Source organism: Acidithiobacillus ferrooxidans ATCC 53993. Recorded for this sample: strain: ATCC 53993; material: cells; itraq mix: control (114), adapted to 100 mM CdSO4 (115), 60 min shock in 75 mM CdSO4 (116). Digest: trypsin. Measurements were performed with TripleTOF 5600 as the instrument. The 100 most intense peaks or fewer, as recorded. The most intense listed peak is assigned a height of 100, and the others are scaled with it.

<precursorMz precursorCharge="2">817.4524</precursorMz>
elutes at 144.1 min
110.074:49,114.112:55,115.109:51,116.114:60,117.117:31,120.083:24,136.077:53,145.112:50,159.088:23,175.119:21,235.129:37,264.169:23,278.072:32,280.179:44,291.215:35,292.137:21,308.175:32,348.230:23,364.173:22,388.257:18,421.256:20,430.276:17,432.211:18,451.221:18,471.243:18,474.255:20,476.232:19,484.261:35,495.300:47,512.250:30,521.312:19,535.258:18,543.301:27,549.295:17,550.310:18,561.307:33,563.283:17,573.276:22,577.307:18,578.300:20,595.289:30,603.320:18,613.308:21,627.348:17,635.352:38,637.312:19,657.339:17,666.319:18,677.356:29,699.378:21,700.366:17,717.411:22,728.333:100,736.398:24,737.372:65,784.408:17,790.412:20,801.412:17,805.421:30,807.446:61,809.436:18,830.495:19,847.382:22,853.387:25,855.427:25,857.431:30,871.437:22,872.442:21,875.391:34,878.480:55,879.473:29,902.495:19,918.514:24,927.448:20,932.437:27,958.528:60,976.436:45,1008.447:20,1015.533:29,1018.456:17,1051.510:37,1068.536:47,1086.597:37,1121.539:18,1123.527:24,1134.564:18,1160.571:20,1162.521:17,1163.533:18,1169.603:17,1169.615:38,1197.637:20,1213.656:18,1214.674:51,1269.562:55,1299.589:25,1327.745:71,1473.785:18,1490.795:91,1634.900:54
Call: [iTRAQ4plex]-YLQQQLLEIWR (fairly confident, 90%)
Elemental formula: C74[13C]3H120N19[15N]O19
Calculated monoisotopic mass: 1632.9110 Da
Precursor mass error: -12.7 ppm
Explained intensity: 18%
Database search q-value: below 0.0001
Organism: Acidithiobacillus ferrooxidans
Precursor neutral mass: 1632.890 Da
Annotation: tag reporter at 116.114, tag reporter at 114.112, Imm-Y at 136.077, tag reporter at 115.109, a(1) at 280.179, b(1) at 308.175, tag reporter at 117.117, b(5) at 805.421, y(8)(2+) at 543.301, b(6) at 918.514, Imm-W at 159.088, y(5)-17 at 699.378, y(1) at 175.119, b(2) at 421.256, a(3) at 521.312, y(4) at 603.320, y(9) at 1213.656